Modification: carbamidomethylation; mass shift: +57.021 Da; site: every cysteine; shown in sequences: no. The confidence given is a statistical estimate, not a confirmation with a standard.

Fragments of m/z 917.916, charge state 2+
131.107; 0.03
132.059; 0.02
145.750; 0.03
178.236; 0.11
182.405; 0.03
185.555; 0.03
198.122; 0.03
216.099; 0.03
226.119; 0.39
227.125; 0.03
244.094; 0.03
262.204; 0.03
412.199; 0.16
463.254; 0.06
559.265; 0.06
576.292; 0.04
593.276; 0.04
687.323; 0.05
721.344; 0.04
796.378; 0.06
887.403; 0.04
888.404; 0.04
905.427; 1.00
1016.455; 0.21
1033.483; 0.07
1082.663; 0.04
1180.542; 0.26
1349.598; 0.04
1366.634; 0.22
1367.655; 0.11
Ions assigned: {"y8": 905.427, "int PQ": 226.119, "y10": 1180.542, "y11": 1366.634, "y9-NH3": 1016.455, "int PQW": 412.199, "y9": 1033.483, "y4": 463.254, "y13 2+": 796.378, "y8-NH3": 888.404, "y6": 721.344, "y11-NH3": 1349.598, "b2": 244.094, "a2": 216.099}
Putative IDs:
- NEPQWFQPSEETNTK | firm, 99%
Modifications: none; Monoisotopic mass: 1833.8170 Da; Backbone bonds with an ion: 7 of 14; Taxon: Trichoplusia ni; Measured neutral mass: 1833.817 Da; Stretches of unproven order: N1-E2, P3-Q4, P8-S9, T12-K15

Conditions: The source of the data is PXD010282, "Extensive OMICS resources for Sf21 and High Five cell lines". Species listed for the study: Spodoptera frugiperda and Trichoplusia ni. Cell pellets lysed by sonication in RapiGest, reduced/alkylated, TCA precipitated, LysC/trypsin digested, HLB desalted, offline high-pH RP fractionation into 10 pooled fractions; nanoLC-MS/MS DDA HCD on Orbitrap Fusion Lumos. Sample details: strain: High Five; material: cells; extract: tryptic peptides, high pH reversed-phase prefractionated; method: MaxQuant Andromeda peak list, HCD FTMS. Digest: trypsin. The peak lists were processed by MaxQuant, which moves fragments of known charge to their 1+ m/z.